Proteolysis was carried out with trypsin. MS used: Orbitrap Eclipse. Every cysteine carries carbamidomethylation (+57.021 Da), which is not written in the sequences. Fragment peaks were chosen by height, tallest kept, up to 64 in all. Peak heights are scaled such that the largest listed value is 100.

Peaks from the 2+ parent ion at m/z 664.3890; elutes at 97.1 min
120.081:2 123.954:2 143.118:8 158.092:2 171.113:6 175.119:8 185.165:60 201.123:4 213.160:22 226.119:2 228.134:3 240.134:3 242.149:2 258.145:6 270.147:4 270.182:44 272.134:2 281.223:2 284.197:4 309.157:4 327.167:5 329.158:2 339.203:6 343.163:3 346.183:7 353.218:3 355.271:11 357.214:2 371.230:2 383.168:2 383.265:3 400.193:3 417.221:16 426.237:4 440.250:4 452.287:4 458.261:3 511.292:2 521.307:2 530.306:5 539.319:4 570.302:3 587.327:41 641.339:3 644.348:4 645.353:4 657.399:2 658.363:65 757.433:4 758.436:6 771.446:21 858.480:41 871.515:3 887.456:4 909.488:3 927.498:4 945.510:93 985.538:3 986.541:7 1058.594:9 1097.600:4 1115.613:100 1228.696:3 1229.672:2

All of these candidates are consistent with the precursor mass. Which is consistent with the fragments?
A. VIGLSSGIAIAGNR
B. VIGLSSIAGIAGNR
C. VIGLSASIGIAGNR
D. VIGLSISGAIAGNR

Option B, VIGLSSIAGIAGNR.

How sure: high
Ion assignments: int(IG-CO) at 143.12 | y1-NH3 at 158.09 | int(IG) at 171.11 | y1 at 175.12 | a2 at 185.17 | int(LS) at 201.12 | b2 at 213.16 | int(GLS-H2O) at 240.13 | int(IAG) at 242.15 | int(GLS) at 258.15 | b3 at 270.18 | y2-NH3 at 272.13 | int(IGL) at 284.20 | y3-NH3 at 329.16 | y3 at 346.18 | a4 at 355.27 | int(IGLS) at 371.23 | b4 at 383.27 | y4-NH3 at 400.19 | y4 at 417.22 | b5-H2O at 452.29 | y5 at 530.31 | b6-H2O at 539.32 | y6-NH3 at 570.30 | y6 at 587.33 | y7-NH3 at 641.34 | y7 at 658.36 | y8 at 771.45 | y9 at 858.48 | y10-H2O at 927.50 | y10 at 945.51 | y11 at 1058.59 | y12-H2O at 1097.60 | y12 at 1115.61 | y13 at 1228.70